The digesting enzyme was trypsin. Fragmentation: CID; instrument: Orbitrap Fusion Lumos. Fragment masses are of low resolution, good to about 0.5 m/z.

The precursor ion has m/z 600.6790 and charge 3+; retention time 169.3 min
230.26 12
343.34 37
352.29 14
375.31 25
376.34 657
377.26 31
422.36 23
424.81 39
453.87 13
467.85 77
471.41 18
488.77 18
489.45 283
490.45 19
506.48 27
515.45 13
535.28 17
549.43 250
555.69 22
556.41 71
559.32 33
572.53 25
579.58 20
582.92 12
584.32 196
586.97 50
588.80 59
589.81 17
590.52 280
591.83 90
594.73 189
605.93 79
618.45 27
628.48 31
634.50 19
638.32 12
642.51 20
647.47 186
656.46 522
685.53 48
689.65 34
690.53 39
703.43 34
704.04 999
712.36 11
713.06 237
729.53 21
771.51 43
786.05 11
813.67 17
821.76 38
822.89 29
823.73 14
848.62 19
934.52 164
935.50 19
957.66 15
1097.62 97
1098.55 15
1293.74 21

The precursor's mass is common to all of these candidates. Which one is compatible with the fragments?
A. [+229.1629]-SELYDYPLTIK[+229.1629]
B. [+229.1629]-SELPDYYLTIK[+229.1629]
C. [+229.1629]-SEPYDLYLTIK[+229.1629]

(B)
The b and y ion matches total 7 for A, 12 for B and 9 for C.

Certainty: very strong, 99%
Matched peaks:
mz,ion
376.34,y1 +K[+229.1629]
489.45,y2 +I
590.52,y3 +T
703.43,y4 +L
559.32,b3 +[+229.1629]-SEL
771.51,b5 +PD
934.52,b6 +Y
467.85,b6²⁺
1097.62,b7 +Y
549.43,b7²⁺
605.93,b8²⁺ +L
713.06,b10²⁺ +TI
572.53,y3-H2O
685.53,y4-H2O
424.81,y5-H2O²⁺
506.48,y6-H2O²⁺
1293.74,b9-H2O
647.47,b9-H2O²⁺
704.04,b10-H2O²⁺
628.48,a4
656.46,b4 or b9²⁺
594.73,precursor-H2O³⁺
490.45,y2 isotope
935.50,b6 isotope
1098.55,b7 isotope